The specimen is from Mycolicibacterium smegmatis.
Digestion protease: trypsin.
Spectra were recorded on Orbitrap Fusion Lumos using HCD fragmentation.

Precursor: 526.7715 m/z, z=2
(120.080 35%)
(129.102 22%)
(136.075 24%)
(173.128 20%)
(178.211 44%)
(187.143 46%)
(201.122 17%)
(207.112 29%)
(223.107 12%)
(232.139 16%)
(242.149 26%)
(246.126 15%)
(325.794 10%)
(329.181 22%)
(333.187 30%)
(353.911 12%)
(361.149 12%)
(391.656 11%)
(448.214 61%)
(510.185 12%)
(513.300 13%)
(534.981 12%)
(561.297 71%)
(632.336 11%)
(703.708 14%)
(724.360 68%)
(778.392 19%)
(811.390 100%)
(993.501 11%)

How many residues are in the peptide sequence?
It has 10 residues.

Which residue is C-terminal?
R, that is, arginine.

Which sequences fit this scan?
1. GALSYLDASR	99%

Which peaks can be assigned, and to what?
136.08 is imm(Y), 173.13 is int LS-CO, 201.12 is int LS, 242.15 is b3+, 329.18 is b4+, 333.19 is y3+, 448.21 is y4+, 561.30 is y5+, 724.36 is y6+, 811.39 is y7+

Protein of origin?
Soj family protein (MSMEG_6939, A0R7J4), residues 302 to 311.

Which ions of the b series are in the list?
b3 and b4.

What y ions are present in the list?
y3, y4, y5, y6 and y7.

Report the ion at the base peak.
The ion y7+ accounts for m/z 811.390: the last 7 residues (SYLDASR), charge 1+.